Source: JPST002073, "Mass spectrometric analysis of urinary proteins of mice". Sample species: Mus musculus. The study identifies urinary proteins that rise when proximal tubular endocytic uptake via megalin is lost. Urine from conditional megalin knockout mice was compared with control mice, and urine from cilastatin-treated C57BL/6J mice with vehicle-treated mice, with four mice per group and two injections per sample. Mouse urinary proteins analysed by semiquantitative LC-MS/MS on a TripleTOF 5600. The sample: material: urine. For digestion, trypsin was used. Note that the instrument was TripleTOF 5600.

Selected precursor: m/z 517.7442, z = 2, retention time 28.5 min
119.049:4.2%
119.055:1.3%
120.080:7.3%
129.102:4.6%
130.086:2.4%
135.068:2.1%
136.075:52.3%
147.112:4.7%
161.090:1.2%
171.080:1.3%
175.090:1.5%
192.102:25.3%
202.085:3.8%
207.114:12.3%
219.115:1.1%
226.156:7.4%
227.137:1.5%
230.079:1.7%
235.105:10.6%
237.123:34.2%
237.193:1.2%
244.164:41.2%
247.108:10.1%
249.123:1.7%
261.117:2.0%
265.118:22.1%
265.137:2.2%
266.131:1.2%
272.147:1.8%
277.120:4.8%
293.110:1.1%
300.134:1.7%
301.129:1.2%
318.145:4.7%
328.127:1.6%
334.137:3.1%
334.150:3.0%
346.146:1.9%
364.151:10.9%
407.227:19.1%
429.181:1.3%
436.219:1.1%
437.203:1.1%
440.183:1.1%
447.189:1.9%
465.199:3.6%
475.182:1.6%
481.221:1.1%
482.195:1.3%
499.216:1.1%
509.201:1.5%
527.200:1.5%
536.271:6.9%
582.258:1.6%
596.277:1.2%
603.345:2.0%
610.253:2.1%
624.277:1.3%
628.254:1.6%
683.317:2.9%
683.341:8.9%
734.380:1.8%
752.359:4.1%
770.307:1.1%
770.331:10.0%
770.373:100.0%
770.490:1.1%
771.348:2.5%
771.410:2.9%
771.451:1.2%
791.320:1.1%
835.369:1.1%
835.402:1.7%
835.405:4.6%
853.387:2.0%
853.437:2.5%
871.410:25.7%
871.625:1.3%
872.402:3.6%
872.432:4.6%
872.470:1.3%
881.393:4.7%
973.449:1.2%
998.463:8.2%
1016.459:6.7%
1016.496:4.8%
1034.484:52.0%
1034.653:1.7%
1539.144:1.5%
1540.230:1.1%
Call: YTSFEYPK
Match confidence: confident, 99%
Molecular formula: C50H67N9O15
Calculated mass: 1033.4757 Da
Precursor mass error: -1.8 ppm
Observed mass: 1033.474 Da
Residues the ladder does not order: none
Peak labels:
147.112,y1
244.164,y2
407.227,y3
536.271,y4
683.341,y5
770.373,y6
871.410,y7
436.219,y7^2
265.118,b2
499.216,b4
628.254,b5
791.320,b6
129.102,y1-H2O
130.086,y1-NH3
226.156,y2-H2O
227.137,y2-NH3
752.359,y6-H2O
247.108,b2-H2O
334.137,b3-H2O
610.253,b5-H2O
237.123,a2
1034.484,precursor
207.114,int(SF-CO)
235.105,int(SF)
249.123,int(FE-CO)
277.120,int(FE)
293.110,int(EY)
364.151,int(SFE)
440.183,int(FEY)
465.199,int(TSFE)
120.080,immonium F
136.075,immonium Y